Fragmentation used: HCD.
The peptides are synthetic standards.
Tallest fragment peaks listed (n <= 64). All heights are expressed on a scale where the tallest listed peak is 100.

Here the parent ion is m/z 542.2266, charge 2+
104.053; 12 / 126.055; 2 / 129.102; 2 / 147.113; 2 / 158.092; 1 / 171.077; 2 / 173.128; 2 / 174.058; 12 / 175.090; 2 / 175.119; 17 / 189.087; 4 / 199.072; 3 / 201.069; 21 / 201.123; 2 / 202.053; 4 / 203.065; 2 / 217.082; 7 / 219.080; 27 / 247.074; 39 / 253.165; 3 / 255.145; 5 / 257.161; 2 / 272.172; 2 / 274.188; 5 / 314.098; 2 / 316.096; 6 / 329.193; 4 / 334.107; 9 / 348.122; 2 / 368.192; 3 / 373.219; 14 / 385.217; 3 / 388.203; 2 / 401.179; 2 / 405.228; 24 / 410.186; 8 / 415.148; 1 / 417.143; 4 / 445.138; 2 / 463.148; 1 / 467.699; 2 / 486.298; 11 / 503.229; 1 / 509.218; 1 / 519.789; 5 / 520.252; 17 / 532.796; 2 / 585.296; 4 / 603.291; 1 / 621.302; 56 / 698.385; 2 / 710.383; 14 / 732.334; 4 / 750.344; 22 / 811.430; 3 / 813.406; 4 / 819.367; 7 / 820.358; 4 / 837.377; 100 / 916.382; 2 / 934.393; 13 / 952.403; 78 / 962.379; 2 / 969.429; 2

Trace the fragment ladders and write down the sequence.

Precursor record: m/z 542.2266 | charge 2+ | neutral mass 1082.439 Da.

y ladder, starting at 19.018 for water plus a proton, read from the C-terminus:
y1 175.119: +156.101 = R
y2 274.188: +99.069 = V
y3 405.228: +131.040 = M
y4 520.252: +115.024 = D
y5 621.302: +101.050 = T
y6 750.344: +129.042 = E
y7 837.377: +87.033 = S
y8 952.403: +115.026 = D
Delta mass, final y ion to intact peptide (MH+): 131.04 = M

The b ions, taken from the N-terminus, build up from a proton (1.007):
b2 247.074: +246.067 = a gap, perhaps D + M
b3 334.107: +87.033 = S
b4 463.148: +129.041 = E

The peptide comes out as MDSETDMVR, calculated mass 1082.437 Da.

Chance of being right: 99%
Labelled peaks: imm. M = 104.053; y1-17 = 158.092; y1 = 175.119; int(SE-28) = 189.087; int(SE-18) = 199.072; int(DS) = 203.065; int(SE) = 217.082; a2 = 219.080; b2 = 247.074; y2-17 = 257.161; y2 = 274.188; b3-18 = 316.096; b3 = 334.107; int(TDM) = 348.122; y3-17 = 388.203; y3 = 405.228; y7-18^2 = 410.186; b4-18 = 445.138; b4 = 463.148; y8-18^2 = 467.699; y4-17 = 503.229; y4 = 520.252; y5-18 = 603.291; y5 = 621.302; y6-18 = 732.334; y6 = 750.344; y7-18 = 819.367; y7-17 = 820.358; y7 = 837.377; y8-18 = 934.393; y8 = 952.403
Likely also present: LRDLPDTPR, charge 2, m/z 541.80; its peaks: y2 = 272.172; y3 = 373.219; b3 = 385.217; y5 = 585.296; y6 = 698.385; b6 = 710.383; b7 = 811.430; y7 = 813.406